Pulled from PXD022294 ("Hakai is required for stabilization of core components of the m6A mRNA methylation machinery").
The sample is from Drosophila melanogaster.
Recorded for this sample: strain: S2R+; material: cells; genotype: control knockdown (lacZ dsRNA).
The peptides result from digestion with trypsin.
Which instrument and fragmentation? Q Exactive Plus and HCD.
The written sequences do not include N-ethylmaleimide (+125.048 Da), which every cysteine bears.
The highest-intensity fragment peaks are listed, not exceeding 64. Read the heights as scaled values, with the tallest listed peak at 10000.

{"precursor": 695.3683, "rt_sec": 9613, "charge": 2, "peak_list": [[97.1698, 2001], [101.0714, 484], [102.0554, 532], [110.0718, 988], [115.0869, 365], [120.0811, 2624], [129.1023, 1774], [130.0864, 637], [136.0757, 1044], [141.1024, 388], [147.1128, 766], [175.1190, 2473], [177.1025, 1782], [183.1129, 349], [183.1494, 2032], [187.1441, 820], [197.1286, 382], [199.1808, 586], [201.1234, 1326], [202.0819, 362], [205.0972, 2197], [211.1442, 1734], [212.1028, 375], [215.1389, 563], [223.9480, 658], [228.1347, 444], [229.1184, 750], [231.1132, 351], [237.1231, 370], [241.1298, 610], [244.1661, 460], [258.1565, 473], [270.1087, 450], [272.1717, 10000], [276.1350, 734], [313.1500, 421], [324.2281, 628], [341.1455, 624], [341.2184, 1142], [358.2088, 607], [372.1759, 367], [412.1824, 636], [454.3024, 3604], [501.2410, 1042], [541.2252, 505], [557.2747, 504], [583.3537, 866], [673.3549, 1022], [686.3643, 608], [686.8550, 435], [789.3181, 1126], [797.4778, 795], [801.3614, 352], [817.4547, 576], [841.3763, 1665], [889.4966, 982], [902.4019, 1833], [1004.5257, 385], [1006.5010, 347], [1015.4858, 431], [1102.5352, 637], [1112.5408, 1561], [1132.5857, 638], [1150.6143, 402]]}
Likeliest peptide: TRQDCFLLLR
Confidence in the match: very strong, 99%
Competing matches: nothing close
PTMs: only the fixed ones; Theoretical neutral mass: 1388.7235 Da; Precursor error: -1.0 ppm; Backbone bonds with an ion: 5 of 9; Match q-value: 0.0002; Species: Drosophila melanogaster; Order taken from the database: T1-R2, C5-L8
Matched peaks:
- immonium Q, 101.0714
- immonium F, 120.0811
- y_1+, 175.1190
- b_2-NH3+, 241.1298
- b_2+, 258.1565
- b_4+, 501.2410
- precursor-H2O++, 686.3643
- precursor-NH3++, 686.8550
- y_6+, 889.4966
- y_7+, 1004.5257
- b_8+, 1102.5352
- y_8+, 1132.5857